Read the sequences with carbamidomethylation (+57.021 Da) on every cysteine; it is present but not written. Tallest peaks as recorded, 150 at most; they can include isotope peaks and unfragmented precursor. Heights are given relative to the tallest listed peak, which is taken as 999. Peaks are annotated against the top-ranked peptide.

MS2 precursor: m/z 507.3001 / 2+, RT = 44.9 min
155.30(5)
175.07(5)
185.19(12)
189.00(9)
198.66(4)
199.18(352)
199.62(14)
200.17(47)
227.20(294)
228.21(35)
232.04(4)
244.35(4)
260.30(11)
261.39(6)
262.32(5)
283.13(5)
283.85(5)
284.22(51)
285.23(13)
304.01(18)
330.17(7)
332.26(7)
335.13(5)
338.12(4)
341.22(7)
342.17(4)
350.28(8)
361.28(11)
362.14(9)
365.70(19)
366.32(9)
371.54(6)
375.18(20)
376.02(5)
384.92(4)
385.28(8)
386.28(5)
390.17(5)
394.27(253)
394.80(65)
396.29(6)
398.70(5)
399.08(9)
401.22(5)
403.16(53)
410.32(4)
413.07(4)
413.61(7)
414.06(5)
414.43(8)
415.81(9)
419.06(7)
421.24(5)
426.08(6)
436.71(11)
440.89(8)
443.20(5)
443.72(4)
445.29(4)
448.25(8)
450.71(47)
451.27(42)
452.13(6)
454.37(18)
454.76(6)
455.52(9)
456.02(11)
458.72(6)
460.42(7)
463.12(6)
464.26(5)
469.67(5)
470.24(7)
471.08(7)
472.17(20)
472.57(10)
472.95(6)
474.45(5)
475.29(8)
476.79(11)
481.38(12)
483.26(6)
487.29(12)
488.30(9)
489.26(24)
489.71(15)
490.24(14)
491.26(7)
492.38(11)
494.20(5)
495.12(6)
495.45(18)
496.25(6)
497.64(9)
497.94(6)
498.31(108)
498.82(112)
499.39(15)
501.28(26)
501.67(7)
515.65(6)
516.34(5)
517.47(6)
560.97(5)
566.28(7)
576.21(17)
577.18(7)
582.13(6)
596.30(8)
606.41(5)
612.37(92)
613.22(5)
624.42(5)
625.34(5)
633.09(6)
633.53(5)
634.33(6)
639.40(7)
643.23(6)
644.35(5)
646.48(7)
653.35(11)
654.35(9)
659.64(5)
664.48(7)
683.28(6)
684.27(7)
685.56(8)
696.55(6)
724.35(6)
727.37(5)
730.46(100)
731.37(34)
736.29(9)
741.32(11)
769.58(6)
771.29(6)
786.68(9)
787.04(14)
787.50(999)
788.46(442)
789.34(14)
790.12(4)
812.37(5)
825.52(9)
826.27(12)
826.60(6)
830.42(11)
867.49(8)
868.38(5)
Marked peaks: 730.46 y7, 787.50 y8 +G, 394.27 y8²⁺, 450.71 y9²⁺ +I, 227.20 b2 +II, 284.22 b3 +G, 199.18 a2, 498.31 precursor-H2O²⁺, 731.37 y7 M+1, 788.46 y8 M+1
Best candidate: IIGPQGSTLK (prob. 50%); LIGPQGSTLK (prob. 50%)
Neutral mass: 1012.586 Da

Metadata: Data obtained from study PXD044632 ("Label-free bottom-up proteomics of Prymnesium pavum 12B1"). In terms of species, the sample is from Prymnesium parvum. Conditions of this sample: strain: 12B1; material: lyophilized cell pellet; extract: tryptic peptides (urea/SDS lysate). Peptides were produced with trypsin as the protease. These are CID spectra acquired on Orbitrap Fusion. Low-resolution MS/MS; allow 0.5 m/z on fragment masses.